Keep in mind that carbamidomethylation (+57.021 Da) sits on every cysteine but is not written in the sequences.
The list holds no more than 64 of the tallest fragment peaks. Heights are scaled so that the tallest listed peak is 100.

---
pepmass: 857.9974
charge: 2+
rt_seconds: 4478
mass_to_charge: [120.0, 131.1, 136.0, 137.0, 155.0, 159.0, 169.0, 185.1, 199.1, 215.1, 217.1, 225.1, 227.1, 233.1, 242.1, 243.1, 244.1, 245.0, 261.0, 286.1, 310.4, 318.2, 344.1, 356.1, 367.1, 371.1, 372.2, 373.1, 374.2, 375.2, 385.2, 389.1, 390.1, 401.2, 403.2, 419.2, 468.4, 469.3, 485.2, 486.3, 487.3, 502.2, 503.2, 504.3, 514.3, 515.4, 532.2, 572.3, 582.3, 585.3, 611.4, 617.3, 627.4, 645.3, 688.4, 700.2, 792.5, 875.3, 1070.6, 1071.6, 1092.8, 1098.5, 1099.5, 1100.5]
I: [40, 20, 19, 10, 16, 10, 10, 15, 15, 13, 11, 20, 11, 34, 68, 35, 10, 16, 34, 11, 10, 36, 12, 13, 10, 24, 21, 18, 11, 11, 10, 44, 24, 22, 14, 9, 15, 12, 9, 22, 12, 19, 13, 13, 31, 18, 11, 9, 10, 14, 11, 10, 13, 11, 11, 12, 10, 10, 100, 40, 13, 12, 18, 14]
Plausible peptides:
#1 IFGITIPVSVSDIAFK[+8.0142], firm
Calculated mass: 1713.9797 Da
Mass error: +0.3 ppm
Backbone bonds with an ion: 8 of 15
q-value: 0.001
Protein's organism: Saccharomyces cerevisiae
Order taken from the database: I1-F2, I4-T5, P7-V10, S11-D12, A14-F15
Fragment matches:
mz,ion
120.0,imm F
155.0,y1
233.1,a2
261.0,b2
318.2,b3
356.1,y3-NH3
373.1,y3
403.2,a4
486.3,y4
504.3,a5
514.3,b5-H2O
532.2,b5
617.3,a6
627.4,b6-H2O
645.3,b6
688.4,y6
1070.6,y10
1071.6,y10 iso1

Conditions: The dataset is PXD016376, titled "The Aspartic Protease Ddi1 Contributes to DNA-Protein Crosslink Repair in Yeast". Species of origin: Saccharomyces cerevisiae. Sample conditions: material: chromatin fraction. The protease used was trypsin. MS2 spectra: HCD, acquired on Orbitrap Fusion. MS2 resolution: low (0.5 m/z tolerance).